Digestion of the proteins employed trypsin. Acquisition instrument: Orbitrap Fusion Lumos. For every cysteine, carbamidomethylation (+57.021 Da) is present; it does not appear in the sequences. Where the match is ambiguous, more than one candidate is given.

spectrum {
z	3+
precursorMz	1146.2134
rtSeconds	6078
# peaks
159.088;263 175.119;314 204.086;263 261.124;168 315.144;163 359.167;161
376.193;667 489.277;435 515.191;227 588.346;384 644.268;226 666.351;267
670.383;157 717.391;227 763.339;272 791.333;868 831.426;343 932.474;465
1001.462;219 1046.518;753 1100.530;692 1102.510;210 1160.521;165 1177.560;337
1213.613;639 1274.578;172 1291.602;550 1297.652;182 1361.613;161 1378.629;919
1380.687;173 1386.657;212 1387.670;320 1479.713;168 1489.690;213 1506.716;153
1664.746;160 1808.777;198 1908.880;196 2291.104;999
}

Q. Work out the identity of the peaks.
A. {"175.119": "y1", "376.193": "y3", "489.277": "y4", "588.346": "y5", "717.391": "y6", "831.426": "y7", "932.474": "y8", "1046.518": "y9", "1177.560": "y10", "1291.602": "y11", "1378.629": "y12", "1506.716": "y13", "1664.746": "y15", "644.268": "b5", "791.333": "b6", "1001.462": "b8", "1100.530": "b9", "1213.613": "b10", "359.167": "y3-NH3", "1160.521": "y10-NH3", "1274.578": "y11-NH3", "1361.613": "y12-NH3", "1489.690": "y13-NH3", "763.339": "a6", "315.144": "int WQ"}

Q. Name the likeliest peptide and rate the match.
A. LYN[Deamidated]DHFPLVIWQTGSGTQSNMNTNEVISNR
Match confidence: good, 90%

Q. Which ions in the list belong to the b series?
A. b5, b6, b8, b9 and b10.

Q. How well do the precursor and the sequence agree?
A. We calculate m/z 1146.2124, so the error is +0.9 ppm.